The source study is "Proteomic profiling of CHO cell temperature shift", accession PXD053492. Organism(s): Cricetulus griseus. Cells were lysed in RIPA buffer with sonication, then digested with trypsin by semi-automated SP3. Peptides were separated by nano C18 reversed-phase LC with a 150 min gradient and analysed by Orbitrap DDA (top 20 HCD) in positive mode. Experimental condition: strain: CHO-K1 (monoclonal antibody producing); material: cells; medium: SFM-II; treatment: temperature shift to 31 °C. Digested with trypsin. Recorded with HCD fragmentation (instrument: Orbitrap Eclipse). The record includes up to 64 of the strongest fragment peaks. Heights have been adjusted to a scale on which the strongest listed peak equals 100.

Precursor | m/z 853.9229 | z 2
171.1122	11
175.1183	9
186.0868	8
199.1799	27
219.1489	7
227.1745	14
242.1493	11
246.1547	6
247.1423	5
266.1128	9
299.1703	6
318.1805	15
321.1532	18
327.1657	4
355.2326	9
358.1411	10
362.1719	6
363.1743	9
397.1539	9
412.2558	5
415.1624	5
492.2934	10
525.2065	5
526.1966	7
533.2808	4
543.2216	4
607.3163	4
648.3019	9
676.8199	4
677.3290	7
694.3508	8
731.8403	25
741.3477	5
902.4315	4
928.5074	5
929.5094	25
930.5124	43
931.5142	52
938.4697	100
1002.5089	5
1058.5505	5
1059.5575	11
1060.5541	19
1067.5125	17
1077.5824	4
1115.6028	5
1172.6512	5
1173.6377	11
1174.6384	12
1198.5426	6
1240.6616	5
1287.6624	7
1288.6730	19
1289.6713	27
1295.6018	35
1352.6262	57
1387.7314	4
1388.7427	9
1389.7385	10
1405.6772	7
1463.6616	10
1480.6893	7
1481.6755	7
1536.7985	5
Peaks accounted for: int(VA) = 171.1122, y1+ = 175.1183, int(QG) = 186.0868, a2+ = 199.1799, int(FV-CO) = 219.1489, b2+ = 227.1745, int(LQ) = 242.1493, y2+ = 246.1547, int(FV) = 247.1423, int(LQG) = 299.1703, int(FVA) = 318.1805, b3+ = 355.2326, int(PME) = 358.1411, int(DFV) = 362.1719, b4+ = 412.2558, int(GPME) = 415.1624, y4+ = 492.2934, y5+ = 607.3163, y11++ = 648.3019, y12++ = 676.8199, y6-NH3+ = 677.3290, y6+ = 694.3508, y13-H2O++ = 731.8403, y8+ = 938.4697, y9+ = 1067.5125, y10+ = 1198.5426, y11+ = 1295.6018, y12+ = 1352.6262, y13-NH3+ = 1463.6616, y13+ = 1480.6893
Candidates, best first: {"ILQGPMEPFSDFVAR": "likely", "IIQGPMEPFSDFVAR": "long shot"}
Precursor neutral mass: 1705.831 Da